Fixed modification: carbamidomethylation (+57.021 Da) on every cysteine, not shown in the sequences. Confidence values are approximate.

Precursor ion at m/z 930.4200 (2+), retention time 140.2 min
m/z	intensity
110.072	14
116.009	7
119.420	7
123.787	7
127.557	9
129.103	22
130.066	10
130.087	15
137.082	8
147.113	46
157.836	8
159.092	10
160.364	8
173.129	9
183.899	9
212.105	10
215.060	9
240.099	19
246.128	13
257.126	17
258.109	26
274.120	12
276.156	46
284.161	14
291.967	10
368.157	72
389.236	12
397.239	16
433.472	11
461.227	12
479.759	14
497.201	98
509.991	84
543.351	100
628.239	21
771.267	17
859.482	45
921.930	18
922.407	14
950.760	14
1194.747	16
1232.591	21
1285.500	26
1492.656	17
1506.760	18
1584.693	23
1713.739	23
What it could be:
  [Gln->pyro-Glu]-QQQEMEEDQRWLEK (99%)
Monoisotopic mass: 1858.8156 Da
Intensity explained: 54%
Bonds covered: 9 of 13
From protein: Focal adhesion kinase 1 (PTK2, Q05397)
Residues: 815-828
Organism: Homo sapiens
Precursor neutral mass: 1858.825 Da
Assigned peaks: 147.113 y1; 276.156 y2; 389.236 y3; 859.482 y6; 1232.591 y9; 1492.656 y11; 240.099 b2; 368.157 b3; 497.201 b4; 628.239 b5; 1285.500 b10; 1584.693 b12; 1713.739 b13; 129.103 y1-H2O; 130.087 y1-NH3; 212.105 a2; 257.126 internal QQ; 258.109 internal QE; 159.092 Imm-W

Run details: Sample source (organism): Homo sapiens. The sample: strain: HEK293T; material: cells; method: Q Exactive, data-dependent MS/MS. The proteins underwent trypsin digestion. Fragmentation was done with HCD.